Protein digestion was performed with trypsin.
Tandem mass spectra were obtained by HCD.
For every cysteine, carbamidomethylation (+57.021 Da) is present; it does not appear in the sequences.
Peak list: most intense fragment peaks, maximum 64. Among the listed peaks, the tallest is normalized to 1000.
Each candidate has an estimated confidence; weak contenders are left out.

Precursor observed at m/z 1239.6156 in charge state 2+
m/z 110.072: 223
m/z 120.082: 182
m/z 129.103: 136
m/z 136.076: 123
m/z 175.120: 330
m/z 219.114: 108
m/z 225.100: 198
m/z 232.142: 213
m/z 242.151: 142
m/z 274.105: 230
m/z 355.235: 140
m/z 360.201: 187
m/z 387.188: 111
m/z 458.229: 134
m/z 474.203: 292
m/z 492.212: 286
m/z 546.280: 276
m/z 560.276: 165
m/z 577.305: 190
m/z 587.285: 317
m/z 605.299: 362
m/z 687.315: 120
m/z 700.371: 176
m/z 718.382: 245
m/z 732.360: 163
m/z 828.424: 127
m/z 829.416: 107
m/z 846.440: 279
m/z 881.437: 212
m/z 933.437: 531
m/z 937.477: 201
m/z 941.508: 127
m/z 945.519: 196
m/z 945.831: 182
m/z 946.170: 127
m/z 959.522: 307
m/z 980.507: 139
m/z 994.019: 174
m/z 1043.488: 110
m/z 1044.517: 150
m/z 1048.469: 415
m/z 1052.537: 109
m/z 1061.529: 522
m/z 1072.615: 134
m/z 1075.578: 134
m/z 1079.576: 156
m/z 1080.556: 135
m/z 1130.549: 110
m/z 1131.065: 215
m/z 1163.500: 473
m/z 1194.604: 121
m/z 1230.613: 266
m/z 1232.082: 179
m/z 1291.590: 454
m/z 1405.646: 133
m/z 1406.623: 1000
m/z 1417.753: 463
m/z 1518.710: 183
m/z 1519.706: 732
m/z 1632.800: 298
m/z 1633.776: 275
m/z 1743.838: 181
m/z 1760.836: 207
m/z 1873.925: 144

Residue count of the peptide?
The peptide has 21 residues.

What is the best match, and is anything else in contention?
FATGDIIQIIN[Deamidated]KDDSNWWQGR, high, 99%

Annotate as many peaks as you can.
imm F at 120.08, y1 at 175.12, b2 at 219.11, y2 at 232.14, int. IQ at 242.15, int. TGD at 274.11, int. IIQ at 355.24, y3 at 360.20, int. TGDI at 387.19, b5-H2O at 474.20, b5 at 492.21, y4 at 546.28, a6 at 577.31, b6-H2O at 587.29, b6 at 605.30, b7-H2O at 700.37, b7 at 718.38, y5 at 732.36, b8-H2O at 828.42, b8-NH3 at 829.42, b8 at 846.44, y7 at 933.44, y15²⁺ at 937.48, b9-H2O at 941.51, b9 at 959.52, y16²⁺ at 994.02, y8 at 1048.47, b10 at 1072.62, y19²⁺ at 1130.55, y9 at 1163.50, p-H2O²⁺ at 1230.61, y10 at 1291.59, y11 at 1406.62, y12 at 1519.71, b15 at 1632.80, y14-NH3 at 1743.84, y14 at 1760.84, y15 at 1873.93

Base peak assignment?
m/z 1406.623: y11, the last 11 residues (NKDDSNWWQGR), charge 1+.

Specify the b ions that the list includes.
b2, b5, b6, b7, b8, b9, b10 and b15.

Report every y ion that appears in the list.
y1, y2, y3, y4, y5, y7, y8, y9, y10, y11, y12, y14, y15, y16 and y19.

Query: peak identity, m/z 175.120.
Peak m/z 175.120 -> y1: the last residue (R), charge 1+.